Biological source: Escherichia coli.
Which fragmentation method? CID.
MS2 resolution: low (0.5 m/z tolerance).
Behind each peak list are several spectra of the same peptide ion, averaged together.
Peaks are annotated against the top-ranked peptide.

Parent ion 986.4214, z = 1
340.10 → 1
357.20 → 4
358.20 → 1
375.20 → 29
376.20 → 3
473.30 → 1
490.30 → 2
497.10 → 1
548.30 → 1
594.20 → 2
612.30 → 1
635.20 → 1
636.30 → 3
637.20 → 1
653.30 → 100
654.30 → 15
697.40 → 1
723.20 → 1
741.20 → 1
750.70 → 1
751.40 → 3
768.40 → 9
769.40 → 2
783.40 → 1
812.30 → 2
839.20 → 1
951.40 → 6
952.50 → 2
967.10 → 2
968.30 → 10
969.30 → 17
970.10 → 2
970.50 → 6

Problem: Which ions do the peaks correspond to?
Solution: 375.20: y3 | 653.30: y5 | 768.40: y6 | 968.30: parent-H2O | 969.30: parent-NH3 | 376.20: y3 isotope | 654.30: y5 isotope | 769.40: y6 isotope

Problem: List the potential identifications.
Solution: FADYDEAR
P(correct): 99%

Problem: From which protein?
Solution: 2,3,4,5-tetrahydropyridine-2,6-dicarboxylate N-succinyltransferase (dapD, P0A9D8), residues 90 to 97.

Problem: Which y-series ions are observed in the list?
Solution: y3, y5 and y6.

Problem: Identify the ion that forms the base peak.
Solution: Identity of m/z 653.30: y5 - the last 5 residues (YDEAR), charge 1+.

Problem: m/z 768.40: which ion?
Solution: m/z 768.40 is y6: the last 6 residues (DYDEAR), charge 1+.